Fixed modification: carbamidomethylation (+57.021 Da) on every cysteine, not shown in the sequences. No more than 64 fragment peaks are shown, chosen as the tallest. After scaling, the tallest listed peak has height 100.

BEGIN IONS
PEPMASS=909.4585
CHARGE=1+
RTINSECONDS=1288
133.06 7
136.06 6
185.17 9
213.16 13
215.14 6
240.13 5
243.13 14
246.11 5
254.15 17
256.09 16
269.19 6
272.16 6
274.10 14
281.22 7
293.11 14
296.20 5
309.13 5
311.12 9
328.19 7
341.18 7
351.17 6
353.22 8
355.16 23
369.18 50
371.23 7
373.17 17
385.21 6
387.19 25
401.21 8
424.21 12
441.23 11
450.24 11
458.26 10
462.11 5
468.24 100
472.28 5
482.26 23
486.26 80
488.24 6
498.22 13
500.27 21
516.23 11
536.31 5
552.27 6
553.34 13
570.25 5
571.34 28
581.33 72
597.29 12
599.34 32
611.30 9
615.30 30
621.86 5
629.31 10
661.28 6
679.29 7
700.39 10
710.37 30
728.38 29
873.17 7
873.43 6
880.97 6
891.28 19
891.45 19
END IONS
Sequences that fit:
- VLDGTIEY [0.95]
PTMs: none
Calculated monoisotopic mass: 908.4491 Da
Mass error: +2.3 ppm
Cleavages seen: 6 of 7
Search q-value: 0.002
From protein: U6 snRNA-associated Sm-like protein LSm7 (LSM7, Q9UK45)
Species: Homo sapiens
Residues the ladder does not order: V1-L2
Peaks accounted for: 468.24: b5-H2O; 486.26: b5; 581.33: b6-H2O; 599.34: b6; 710.37: b7-H2O; 728.38: b7; 571.34: a6; 387.19: int LDGT; 891.45: prec-H2O; 254.15: int GTI-H2O; 256.09: int DGT-H2O; 243.13: int IE; 293.11: y2-H2O; 274.10: int DGT; 213.16: b2; 424.21: y3; 700.39: a7; 458.26: a5; 311.12: y2; 185.17: a2; 401.21: int GTIE; 679.29: y6-H2O; 328.19: b3; 215.14: int TI; 385.21: b4; 272.16: int GTI

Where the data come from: The sample is from Homo sapiens. Conditions of this sample: strain: A375; material: melanoma cells; genotype: wild type; extract: MHC class I immunopeptides (mild acid elution); method: Orbitrap Astral, data dependent acquisition. The peptides under study were measured in the absence of a protease digestion step. Fragmentation: HCD.